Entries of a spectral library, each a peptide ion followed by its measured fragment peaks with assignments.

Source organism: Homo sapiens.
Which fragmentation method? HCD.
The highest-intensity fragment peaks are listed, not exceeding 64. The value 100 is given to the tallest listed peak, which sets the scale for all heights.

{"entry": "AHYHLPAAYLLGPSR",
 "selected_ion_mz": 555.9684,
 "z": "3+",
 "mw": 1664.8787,
 "mz_values": [110.072,120.081,136.076,141.103,169.097,175.120,199.181,209.104,227.176,233.166,240.135,249.161,261.161,262.153,263.103,274.121,277.156,280.130,301.132,359.205,372.168,373.151,376.186,395.705,398.217,399.202,414.215,416.227,431.224,477.246,495.033,498.759,509.228,512.755,516.286,529.311,548.282,569.299,569.801,579.268,594.320,622.311,642.398,734.357,771.474,790.405,805.463,849.388,861.441,876.496,947.533,996.479,1024.504,1137.589],
 "intensity_values": [2,9,21,1,3,7,3,3,1,16,3,5,6,2,1,1,2,2,1,21,1,4,4,1,2,3,2,100,5,5,3,3,4,13,1,76,8,5,6,1,4,15,19,6,3,3,7,18,14,3,1,3,18,7],
 "assignment": ["imm(H)","","imm(Y)","int. PA-CO","int. PA","y_1","int. LL-CO","b_2","int. LL","","int. PAA","int. YL-CO","","y_2","","","int. YL","","int. HY","y_3","b_3","","","b_7(2+)","y_4-H2O","y_4-NH3","int. YHL","y_4","b_8(2+)","","","","b_4","b_9(2+)","int. PAAYL","y_5","","b_10(2+)","b_10(2+) iso1","","a_5","b_5","y_6","","","b_7","y_7","","b_8","y_8","y_9","","b_9","b_10"]}
Reliability: secure, 99%

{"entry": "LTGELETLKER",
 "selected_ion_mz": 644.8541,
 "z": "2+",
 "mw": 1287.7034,
 "mz_values": [120.080,129.066,129.102,142.122,147.112,152.106,159.075,169.132,175.118,183.149,187.071,187.143,197.127,211.144,215.138,217.100,242.148,243.131,254.149,270.106,288.118,300.153,304.159,339.202,350.979,359.147,374.212,383.191,401.200,432.254,435.756,439.248,439.305,444.757,486.285,500.276,530.252,537.789,545.337,588.314,593.812,598.306,600.306,635.850,665.332,728.369,733.384,757.412,775.426,786.463,832.444,849.451,850.454,888.507,888.652,922.837,938.505,939.493,958.456,962.463,1017.553,1030.557,1074.575,1175.619],
 "intensity_values": [24,5,9,25,4,6,14,5,38,13,9,40,17,6,33,5,4,13,17,6,16,19,19,6,7,8,5,5,18,23,5,5,8,22,4,5,4,47,20,48,5,5,34,6,18,7,6,23,88,17,5,9,15,57,5,5,21,4,6,5,8,7,100,18],
 "assignment": ["","","","","","","int. TG","","y_1","","int. GE","a_2","b_2-H2O","","b_2","","","int. EL","b_3-H2O","int. TGE-H2O","int. TGE","int. GEL","y_2","","","","","b_4-H2O","b_4","y_3","y_7-H2O(2+)","","","y_7(2+)","","y_8-H2O(2+)","","y_9(2+)","y_4","y_10(2+)","","","","precursor-H2O(2+)","","","","y_6-H2O","y_6","","","","","y_7","","","","","","","y_8","","y_9","y_10"]}
Reliability: secure, 99%

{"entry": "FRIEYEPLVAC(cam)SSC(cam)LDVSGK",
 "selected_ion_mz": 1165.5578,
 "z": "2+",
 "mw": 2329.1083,
 "mz_values": [110.071,120.081,129.102,130.086,136.076,147.113,175.119,186.123,187.108,204.134,266.150,287.149,291.165,304.175,365.219,389.150,390.234,413.218,484.255,505.261,546.302,609.828,618.347,630.358,693.833,709.367,723.238,729.425,778.380,794.281,808.435,808.937,810.417,815.449,838.406,865.404,952.476,953.006,1020.540,1048.542,1058.555,1103.478,1108.077,1112.468,1119.605,1147.609,1156.558,1174.543,1183.501,1190.649,1218.654,1219.639,1273.633,1378.666,1465.672,1492.716,1552.752,1600.748,1699.800,1700.825,1784.795,1940.884,1941.857,2039.928],
 "intensity_values": [15,14,30,13,14,22,13,13,7,35,11,16,88,6,11,13,52,11,9,33,17,5,16,51,6,11,6,15,5,13,19,34,7,100,65,6,18,6,5,30,5,10,5,15,21,66,14,6,34,6,35,19,6,12,5,23,7,21,18,20,6,32,27,12],
 "assignment": ["","imm(F)","y_1-H2O","y_1-NH3","imm(Y)","y_1","","y_2-H2O","y_2-NH3","y_2","","b_2-NH3","y_3","b_2","","int. C(cam)LD","y_4","","","y_5","b_4","b_10(2+)","y_6","","","b_5","","","y_7","","","","a_6","","b_6","y_8","","","","b_8","","","","y_10","","b_9","precursor-H2O(2+)","","y_11","a_10","b_10","","","b_11","","y_14","b_13","","","","y_16","b_16","","b_17"]}
Reliability: secure, 99%

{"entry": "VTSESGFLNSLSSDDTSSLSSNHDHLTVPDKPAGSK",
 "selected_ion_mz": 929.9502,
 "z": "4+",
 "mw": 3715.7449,
 "mz_values": [173.130,183.114,201.125,217.084,231.099,270.147,315.171,399.190,404.273,417.203,459.259,587.357,690.315,753.337,765.369,793.390,799.439,803.394,821.409,832.403,851.939,861.407,875.667,875.913,880.419,895.452,899.435,900.123,917.442,921.433,935.444,951.992,961.134,966.135,970.442,991.474,995.506,999.551,1003.831,1004.157,1004.479,1030.513,1039.027,1052.854,1066.189,1072.192,1089.550,1095.546,1100.858,1101.200,1147.060,1172.892,1204.591,1205.072,1229.513,1239.592,1248.103,1274.098,1282.604,1291.619,1348.674,1391.677,1392.178,1449.207],
 "intensity_values": [51,11,54,11,33,23,8,8,12,7,31,57,9,7,10,11,100,8,11,10,10,32,9,13,8,51,9,8,9,9,9,24,8,36,9,8,35,22,8,34,35,8,33,9,12,27,27,10,11,29,30,11,12,29,7,12,32,8,9,96,22,10,30,11],
 "assignment": ["a_2","b_2-H2O","b_2","int. SE","","b_3-H2O","int. LNS","b_4-H2O","","b_4","y_5","y_6","b_7-H2O","","","","y_8","y_23(3+)","b_8","y_24(3+)","y_16(2+)","y_25(3+)","","","","y_17(2+)","","","b_9-H2O","","b_9","y_18(2+)","","y_28(3+)","","","y_19(2+)","y_10","y_29(3+)","","b_10-H2O","y_20-NH3(2+)","y_20(2+)","y_30(3+)","","","y_21(2+)","","y_32(3+)","y_32(3+) iso1","y_22(2+)","y_34(3+)","y_23(2+)","","","y_24-NH3(2+)","y_24(2+)","","y_25-H2O(2+)","y_25(2+)","","y_27(2+)","y_27(2+) iso1",""]}
Reliability: secure, 99%

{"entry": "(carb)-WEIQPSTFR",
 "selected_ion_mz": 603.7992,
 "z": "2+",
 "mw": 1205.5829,
 "mz_values": [84.045,84.081,86.097,101.071,102.055,110.072,113.035,113.071,115.087,120.081,129.102,130.065,131.118,132.081,136.076,157.134,158.093,159.092,170.060,173.128,175.119,183.113,185.071,187.087,197.129,200.139,202.098,215.139,216.102,225.102,225.124,230.092,242.077,242.150,268.130,271.108,288.134,299.102,304.164,305.159,316.129,322.187,342.107,359.135,359.187,371.193,423.234,429.213,450.236,472.219,482.308,510.268,589.310,590.295,607.320,627.287,700.339,717.368,718.354,735.379,848.463,893.521,959.493,977.505],
 "intensity_values": [10,3,31,8,3,2,3,2,2,16,2,7,3,2,2,2,2,26,8,2,13,2,3,59,3,3,16,2,4,2,4,49,5,8,2,2,5,5,2,2,16,4,4,38,5,2,2,2,2,4,9,4,4,7,100,4,2,7,14,38,37,2,4,22],
 "assignment": ["imm(E-H2O)","","imm(L/I)","imm(Q)","imm(E)","","","","","imm(F)","","","","","","","y_1-NH3","imm(W)","","","y_1","","","","","","a_1","","","","","b_1","","int. IQ","","","","","y_5(2+)","y_2-NH3","","y_2","","b_2","y_6-H2O(2+)","int. EIQ","y_3","","","b_3","","y_4","y_5-H2O","y_5-NH3","y_5","","","y_6-H2O","y_6-NH3","y_6","y_7","","y_8-H2O","y_8"]}
Reliability: secure, 99%

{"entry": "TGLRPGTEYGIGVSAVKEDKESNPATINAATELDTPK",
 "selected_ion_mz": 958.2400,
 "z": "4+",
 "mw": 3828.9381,
 "mz_values": [345.213,428.262,474.233,516.761,573.309,601.811,651.347,651.846,695.364,702.356,712.373,721.377,762.379,775.359,779.911,783.877,797.075,803.416,812.423,829.754,844.106,847.427,853.103,874.450,880.783,881.113,886.787,918.473,924.472,930.454,945.486,949.977,953.999,954.240,954.478,960.362,962.838,965.996,975.495,986.508,999.467,1032.509,1042.507,1059.529,1070.491,1094.552,1138.083,1145.591,1155.582,1172.610,1186.600,1195.108,1202.608,1256.619,1273.664,1279.171,1279.650,1292.592,1301.670,1309.623,1344.690,1441.743,1558.815,1566.752],
 "intensity_values": [24,17,22,26,26,41,19,21,14,24,16,30,25,13,13,47,13,39,20,13,12,15,22,66,16,40,15,17,15,13,50,13,27,37,35,99,23,16,18,18,8,60,17,100,13,13,13,25,14,59,29,49,31,25,80,11,14,8,23,29,14,29,20,15],
 "assignment": ["y_3","b_4","","b_10(2+)","b_11(2+)","b_12(2+)","b_13(2+)","b_13(2+) iso1","","y_6","y_14-H2O(2+)","y_14(2+)","","","b_16(2+)","","b_23(3+)","y_7","b_8","","","","b_25(3+)","y_8","","","b_26(3+)","","b_27(3+)","","y_9","","precursor-NH3(4+)","","","","","b_19(2+)","b_9","","y_19-NH3(2+)","b_10","y_10-NH3","y_10","","b_21(2+)","b_22(2+)","b_11","y_11-NH3","y_11","b_23-NH3(2+)","b_23(2+)","b_12","y_12-NH3","y_12","b_25(2+)","","","b_13","","y_13","y_14","b_16",""]}
Reliability: secure, 99%